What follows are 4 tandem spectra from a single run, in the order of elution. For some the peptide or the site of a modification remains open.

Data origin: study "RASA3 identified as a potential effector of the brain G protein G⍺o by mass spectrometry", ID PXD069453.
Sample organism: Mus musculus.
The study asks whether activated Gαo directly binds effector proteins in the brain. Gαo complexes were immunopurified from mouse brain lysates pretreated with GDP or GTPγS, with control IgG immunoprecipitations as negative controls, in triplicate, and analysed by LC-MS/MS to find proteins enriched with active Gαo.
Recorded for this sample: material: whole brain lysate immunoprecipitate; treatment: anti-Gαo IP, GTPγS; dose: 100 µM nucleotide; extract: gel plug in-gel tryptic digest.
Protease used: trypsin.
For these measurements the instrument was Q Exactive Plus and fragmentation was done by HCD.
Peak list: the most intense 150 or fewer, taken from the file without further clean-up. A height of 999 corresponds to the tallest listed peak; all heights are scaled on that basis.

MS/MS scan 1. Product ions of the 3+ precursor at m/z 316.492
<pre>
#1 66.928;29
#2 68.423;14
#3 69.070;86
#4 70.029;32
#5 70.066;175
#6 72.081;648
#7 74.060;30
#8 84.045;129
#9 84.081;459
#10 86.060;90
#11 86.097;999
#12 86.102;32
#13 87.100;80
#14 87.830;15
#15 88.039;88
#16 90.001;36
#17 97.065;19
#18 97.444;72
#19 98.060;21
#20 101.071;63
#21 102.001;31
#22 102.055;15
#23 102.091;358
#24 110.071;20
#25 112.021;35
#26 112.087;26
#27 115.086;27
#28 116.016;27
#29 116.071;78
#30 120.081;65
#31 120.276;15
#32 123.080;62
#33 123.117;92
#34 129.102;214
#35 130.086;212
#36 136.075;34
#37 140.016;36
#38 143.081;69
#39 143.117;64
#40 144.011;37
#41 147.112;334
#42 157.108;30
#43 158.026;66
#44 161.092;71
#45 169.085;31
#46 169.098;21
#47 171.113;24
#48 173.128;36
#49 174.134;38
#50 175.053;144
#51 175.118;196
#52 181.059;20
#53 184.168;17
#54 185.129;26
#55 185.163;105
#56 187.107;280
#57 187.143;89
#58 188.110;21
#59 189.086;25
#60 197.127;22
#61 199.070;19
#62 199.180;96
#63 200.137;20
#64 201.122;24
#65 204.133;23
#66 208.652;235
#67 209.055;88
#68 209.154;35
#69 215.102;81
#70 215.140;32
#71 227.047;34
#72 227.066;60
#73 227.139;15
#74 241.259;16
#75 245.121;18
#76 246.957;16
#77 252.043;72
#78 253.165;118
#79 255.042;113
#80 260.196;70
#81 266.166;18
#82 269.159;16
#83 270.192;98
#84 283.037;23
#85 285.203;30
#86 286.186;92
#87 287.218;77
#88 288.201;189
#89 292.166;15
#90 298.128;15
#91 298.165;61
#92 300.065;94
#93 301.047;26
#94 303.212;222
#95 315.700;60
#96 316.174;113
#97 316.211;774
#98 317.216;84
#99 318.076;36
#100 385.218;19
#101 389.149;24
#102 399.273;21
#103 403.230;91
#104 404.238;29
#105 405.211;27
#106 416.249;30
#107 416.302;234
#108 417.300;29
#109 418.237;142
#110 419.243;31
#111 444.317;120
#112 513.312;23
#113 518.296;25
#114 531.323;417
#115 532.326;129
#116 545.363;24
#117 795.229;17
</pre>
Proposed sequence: no reliable match

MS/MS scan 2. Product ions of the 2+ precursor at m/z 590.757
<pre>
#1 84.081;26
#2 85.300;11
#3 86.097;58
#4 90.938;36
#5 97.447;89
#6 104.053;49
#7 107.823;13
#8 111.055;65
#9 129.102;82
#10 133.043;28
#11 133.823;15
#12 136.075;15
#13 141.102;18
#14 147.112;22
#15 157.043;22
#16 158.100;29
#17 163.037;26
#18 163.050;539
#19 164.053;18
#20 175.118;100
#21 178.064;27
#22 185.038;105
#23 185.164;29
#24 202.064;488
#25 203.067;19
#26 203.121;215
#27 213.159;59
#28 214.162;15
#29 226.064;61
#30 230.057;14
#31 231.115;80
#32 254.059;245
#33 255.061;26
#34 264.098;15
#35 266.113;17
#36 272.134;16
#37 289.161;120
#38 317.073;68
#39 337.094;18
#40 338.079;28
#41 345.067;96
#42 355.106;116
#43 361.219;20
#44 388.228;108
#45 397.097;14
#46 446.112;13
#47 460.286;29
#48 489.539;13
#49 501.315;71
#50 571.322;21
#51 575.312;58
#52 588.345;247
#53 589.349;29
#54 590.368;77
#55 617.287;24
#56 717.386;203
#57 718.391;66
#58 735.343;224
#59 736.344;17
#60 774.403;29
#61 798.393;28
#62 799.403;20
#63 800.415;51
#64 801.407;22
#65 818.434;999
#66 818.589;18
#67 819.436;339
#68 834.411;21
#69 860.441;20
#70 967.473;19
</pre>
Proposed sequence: no peptide assigned

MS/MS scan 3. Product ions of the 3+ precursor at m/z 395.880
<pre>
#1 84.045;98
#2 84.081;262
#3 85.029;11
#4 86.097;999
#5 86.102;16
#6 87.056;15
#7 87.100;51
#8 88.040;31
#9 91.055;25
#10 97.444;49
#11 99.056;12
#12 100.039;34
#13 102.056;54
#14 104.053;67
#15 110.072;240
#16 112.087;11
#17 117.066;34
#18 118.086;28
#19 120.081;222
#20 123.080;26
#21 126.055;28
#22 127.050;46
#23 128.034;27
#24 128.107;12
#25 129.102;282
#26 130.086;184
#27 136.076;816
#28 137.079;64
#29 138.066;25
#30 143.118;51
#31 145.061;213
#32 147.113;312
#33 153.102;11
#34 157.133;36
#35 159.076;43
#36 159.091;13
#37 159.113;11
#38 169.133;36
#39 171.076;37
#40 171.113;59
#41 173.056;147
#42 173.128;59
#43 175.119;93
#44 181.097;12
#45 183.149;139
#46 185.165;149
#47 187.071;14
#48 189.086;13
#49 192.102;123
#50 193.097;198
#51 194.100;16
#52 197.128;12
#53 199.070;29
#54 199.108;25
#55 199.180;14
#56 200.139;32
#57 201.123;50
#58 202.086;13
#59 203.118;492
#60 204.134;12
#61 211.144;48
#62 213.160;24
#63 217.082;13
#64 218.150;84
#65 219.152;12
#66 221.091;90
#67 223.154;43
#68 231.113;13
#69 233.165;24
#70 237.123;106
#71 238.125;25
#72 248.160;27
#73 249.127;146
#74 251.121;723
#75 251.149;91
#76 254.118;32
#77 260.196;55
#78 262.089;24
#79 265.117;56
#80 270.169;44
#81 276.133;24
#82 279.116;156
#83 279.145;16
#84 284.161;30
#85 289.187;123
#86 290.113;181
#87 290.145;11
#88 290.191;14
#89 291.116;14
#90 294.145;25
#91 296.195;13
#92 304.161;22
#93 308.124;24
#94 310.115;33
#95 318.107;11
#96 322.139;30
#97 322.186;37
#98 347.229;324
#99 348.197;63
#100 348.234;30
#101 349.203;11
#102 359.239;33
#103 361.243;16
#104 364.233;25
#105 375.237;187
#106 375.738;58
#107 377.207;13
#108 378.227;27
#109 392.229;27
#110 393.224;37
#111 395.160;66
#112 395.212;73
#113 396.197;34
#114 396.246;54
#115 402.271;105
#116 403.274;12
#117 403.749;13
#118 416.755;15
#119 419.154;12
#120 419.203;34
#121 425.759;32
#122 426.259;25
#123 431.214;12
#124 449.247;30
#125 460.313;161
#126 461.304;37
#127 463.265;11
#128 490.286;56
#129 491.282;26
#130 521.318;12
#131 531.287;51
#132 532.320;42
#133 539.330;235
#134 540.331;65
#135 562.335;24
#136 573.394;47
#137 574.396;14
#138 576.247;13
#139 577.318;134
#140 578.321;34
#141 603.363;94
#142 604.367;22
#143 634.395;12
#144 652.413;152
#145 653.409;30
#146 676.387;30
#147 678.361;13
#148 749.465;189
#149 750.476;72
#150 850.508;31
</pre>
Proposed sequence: not identified

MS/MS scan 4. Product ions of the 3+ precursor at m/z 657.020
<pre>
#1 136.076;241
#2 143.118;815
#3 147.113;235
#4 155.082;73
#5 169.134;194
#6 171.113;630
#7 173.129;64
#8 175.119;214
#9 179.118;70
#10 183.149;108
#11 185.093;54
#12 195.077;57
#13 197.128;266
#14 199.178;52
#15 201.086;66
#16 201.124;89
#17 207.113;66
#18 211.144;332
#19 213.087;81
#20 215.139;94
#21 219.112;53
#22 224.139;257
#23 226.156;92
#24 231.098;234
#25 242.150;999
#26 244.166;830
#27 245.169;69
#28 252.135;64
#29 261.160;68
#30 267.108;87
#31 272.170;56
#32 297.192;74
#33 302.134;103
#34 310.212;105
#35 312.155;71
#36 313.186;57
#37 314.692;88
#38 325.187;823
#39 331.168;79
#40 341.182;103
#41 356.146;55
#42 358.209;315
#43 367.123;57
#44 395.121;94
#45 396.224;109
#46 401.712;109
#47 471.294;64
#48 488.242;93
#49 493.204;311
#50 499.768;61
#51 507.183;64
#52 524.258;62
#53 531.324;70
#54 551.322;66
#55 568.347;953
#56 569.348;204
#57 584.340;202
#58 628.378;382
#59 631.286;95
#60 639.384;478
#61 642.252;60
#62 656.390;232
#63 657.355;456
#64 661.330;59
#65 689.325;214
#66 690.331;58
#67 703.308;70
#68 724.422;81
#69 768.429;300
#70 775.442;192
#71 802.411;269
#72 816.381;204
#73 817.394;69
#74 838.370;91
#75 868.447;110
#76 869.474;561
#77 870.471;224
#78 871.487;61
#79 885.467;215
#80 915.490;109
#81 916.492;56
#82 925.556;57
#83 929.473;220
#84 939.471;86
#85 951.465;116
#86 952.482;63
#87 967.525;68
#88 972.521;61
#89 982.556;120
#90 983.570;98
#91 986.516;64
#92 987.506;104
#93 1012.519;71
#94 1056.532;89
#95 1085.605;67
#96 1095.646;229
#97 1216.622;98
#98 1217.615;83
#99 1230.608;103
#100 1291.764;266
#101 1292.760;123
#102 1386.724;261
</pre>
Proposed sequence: unknown